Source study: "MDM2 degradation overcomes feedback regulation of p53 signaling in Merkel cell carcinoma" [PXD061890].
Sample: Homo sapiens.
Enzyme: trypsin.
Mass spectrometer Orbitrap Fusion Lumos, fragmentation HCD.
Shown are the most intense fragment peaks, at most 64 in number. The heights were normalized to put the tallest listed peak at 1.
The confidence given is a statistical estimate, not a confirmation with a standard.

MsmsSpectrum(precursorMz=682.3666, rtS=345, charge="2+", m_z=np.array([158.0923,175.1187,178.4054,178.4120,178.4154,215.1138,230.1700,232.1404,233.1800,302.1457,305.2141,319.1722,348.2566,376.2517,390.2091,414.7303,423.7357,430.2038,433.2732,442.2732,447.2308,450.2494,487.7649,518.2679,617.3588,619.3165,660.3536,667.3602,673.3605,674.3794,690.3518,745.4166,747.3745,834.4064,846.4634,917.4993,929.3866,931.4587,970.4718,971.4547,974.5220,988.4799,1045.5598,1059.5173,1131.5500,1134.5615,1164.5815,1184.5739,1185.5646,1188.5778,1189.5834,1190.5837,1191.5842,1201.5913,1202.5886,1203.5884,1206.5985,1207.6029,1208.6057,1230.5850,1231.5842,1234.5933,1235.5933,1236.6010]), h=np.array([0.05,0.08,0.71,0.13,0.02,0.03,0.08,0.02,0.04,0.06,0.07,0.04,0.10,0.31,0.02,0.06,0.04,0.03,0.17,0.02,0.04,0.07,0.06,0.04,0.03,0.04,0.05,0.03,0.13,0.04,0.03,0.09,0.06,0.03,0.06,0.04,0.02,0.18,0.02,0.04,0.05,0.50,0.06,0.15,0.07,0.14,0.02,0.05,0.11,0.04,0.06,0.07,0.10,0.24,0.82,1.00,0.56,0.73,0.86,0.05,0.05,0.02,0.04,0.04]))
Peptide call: (+304.21)-AGPSGATAGASGR
Reliability: 0.99
Mods: a TMTpro tag on the N-terminus
Calculated mass: 1362.7176 Da
Protein match: Proline-rich protein 12 (PRR12, Q9ULL5)
Protein's organism: Homo sapiens
Neutral mass: 1362.719 Da
Stretches of unproven order: none
Assigned peaks: [(158.0923, "y1-NH3"), (175.1187, "y1"), (215.1138, "y2-NH3"), (232.1404, "y2"), (302.1457, "y3-NH3"), (305.2141, "whole tag"), (319.1722, "y3"), (348.2566, "a1"), (376.2517, "b1"), (390.2091, "y4"), (430.2038, "y5-NH3"), (433.2732, "b2"), (447.2308, "y5"), (518.2679, "y6"), (617.3588, "b4"), (619.3165, "y7"), (673.3605, "prec-H2O++"), (674.3794, "b5"), (690.3518, "y8"), (745.4166, "b6"), (747.3745, "y9"), (834.4064, "y10"), (846.4634, "b7"), (917.4993, "b8"), (931.4587, "y11"), (970.4718, "y12-H2O"), (971.4547, "y12-NH3"), (974.5220, "b9"), (988.4799, "y12"), (1045.5598, "b10")]